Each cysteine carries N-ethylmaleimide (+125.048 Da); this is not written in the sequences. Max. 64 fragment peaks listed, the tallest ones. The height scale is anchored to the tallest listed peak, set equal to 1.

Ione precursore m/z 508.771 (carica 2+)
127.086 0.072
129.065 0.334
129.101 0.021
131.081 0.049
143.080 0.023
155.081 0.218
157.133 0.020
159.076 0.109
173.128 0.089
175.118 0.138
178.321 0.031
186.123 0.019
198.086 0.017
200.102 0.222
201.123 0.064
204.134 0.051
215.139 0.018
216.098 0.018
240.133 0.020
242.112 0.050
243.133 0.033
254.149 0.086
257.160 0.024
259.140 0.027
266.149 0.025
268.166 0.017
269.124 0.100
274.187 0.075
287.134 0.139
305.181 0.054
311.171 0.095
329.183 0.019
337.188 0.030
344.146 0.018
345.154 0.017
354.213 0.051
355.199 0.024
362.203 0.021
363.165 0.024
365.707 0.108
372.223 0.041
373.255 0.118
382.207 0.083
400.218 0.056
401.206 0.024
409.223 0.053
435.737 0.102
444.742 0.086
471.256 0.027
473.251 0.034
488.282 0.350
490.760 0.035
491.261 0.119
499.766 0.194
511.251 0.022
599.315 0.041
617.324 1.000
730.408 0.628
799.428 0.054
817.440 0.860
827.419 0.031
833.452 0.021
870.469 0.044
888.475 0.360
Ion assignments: 175.12 y1, 274.19 y2, 373.26 y3, 488.28 y4, 617.32 y5, 730.41 y6, 365.71 y6++, 817.44 y7, 409.22 y7++, 888.48 y8, 444.74 y8++, 129.07 b2, 200.10 b3, 287.13 b4, 400.22 b5, 257.16 y2-NH3, 471.26 y4-NH3, 599.32 y5-H2O, 799.43 y7-H2O, 870.47 y8-H2O, 435.74 y8-H2O++, 269.12 b4-H2O, 382.21 b5-H2O, 511.25 b6-H2O, 259.14 a4, 372.22 a5, 499.77 precursor-H2O++, 131.08 internal AS-CO, 143.08 internal AA, 159.08 internal AS, 173.13 internal SL-CO, 201.12 internal SL, 215.14 internal LE-CO, 243.13 internal LE, 344.15 internal EDV
Putative IDs: {"GAASLEDVVR": "firm, 99%"}
Chemical formula: C42H73N13O16 | Matched intensity: 82% | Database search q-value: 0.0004 | Precursor neutral mass: 1015.527 Da | Order taken from the database: G1-A2

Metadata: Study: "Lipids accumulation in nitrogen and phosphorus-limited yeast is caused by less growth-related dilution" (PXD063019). Organisms in this study: Yarrowia lipolytica and Rhodotorula toruloides. Sample details: strain: IFO0880; material: cells; method: label-free data-dependent acquisition, Orbitrap Fusion Lumos. Proteins were cut into peptides with trypsin. Fragmentation method: HCD.